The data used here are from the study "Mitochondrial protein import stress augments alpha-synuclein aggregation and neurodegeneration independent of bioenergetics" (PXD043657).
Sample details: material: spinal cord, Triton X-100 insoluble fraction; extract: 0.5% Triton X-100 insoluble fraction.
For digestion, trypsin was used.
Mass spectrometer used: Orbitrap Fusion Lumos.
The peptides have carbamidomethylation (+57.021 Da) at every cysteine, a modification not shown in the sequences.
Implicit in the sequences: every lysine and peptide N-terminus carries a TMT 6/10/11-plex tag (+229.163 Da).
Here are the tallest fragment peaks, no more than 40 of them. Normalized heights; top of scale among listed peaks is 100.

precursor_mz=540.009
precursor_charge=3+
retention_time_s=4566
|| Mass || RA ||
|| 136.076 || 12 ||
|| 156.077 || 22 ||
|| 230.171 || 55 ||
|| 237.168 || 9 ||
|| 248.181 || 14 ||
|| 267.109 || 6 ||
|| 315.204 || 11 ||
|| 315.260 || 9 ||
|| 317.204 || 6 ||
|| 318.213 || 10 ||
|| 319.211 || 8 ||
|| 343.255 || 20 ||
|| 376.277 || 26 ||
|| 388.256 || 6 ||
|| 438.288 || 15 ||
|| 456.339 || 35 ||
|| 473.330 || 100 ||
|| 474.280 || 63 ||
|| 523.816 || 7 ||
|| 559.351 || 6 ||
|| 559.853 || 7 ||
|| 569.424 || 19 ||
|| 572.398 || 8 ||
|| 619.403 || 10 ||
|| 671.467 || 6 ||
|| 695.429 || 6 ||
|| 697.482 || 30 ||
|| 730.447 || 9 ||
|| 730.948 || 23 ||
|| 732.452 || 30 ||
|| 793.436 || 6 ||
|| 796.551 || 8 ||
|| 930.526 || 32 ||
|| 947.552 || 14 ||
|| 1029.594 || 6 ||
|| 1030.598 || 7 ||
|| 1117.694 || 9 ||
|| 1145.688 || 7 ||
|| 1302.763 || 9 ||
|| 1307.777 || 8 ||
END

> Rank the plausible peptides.
IASTIPPHVPK, probability 99%

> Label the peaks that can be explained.
- cleaved tag, 230.171
- y2++, 237.168
- a1, 315.260
- b1, 343.255
- y1, 376.277
- y2, 473.330
- b8++, 523.816
- y8++, 559.351
- y8++ iso1, 559.853
- y3, 572.398
- y8, 1117.694
- b9, 1145.688

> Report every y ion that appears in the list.
y1, y2, y3 and y8.

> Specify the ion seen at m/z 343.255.
m/z 343.255 is identified as b1, representing the first residue (I), charge 1+.